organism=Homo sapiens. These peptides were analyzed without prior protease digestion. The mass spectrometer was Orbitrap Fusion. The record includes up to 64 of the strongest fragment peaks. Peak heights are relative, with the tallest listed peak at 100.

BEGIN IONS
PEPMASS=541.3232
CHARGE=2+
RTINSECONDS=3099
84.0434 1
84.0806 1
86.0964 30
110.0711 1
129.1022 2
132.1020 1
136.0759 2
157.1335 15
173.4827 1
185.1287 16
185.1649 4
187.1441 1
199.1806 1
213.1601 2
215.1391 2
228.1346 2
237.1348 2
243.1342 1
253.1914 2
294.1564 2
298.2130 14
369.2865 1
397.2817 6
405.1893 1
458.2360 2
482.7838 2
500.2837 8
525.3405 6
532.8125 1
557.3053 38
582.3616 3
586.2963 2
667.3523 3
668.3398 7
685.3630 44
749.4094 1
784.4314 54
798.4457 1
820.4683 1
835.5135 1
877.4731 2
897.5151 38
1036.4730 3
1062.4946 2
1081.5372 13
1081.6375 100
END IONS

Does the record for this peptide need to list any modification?
None.

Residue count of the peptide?
Number of residues: 10.

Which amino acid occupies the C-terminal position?
Valine (V)

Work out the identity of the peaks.
imm(E-H2O) = 84.04, imm(L/I) = 86.10, a2 = 157.13, b2 = 185.13, IV-CO internal = 185.16, IV internal = 213.16, VQ internal = 228.13, b3 = 298.21, a4 = 369.29, b4 = 397.28, b9²⁺ = 482.78, y4 = 500.28, b5 = 525.34, precursor-NH3²⁺ = 532.81, y5 = 557.31, b6 = 582.36, y6-H2O = 667.35, y6-NH3 = 668.34, y6 = 685.36, y7 = 784.43, b8 = 835.51, y8 = 897.52, precursor = 1081.64

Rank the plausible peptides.
ALIVQGPREV
Assignment confidence: confident, 99%

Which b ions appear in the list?
b2, b3, b4, b5, b6, b8 and b9.

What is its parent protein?
Proton-activated chloride channel (PACC1, Q9H813), residues 168 to 177.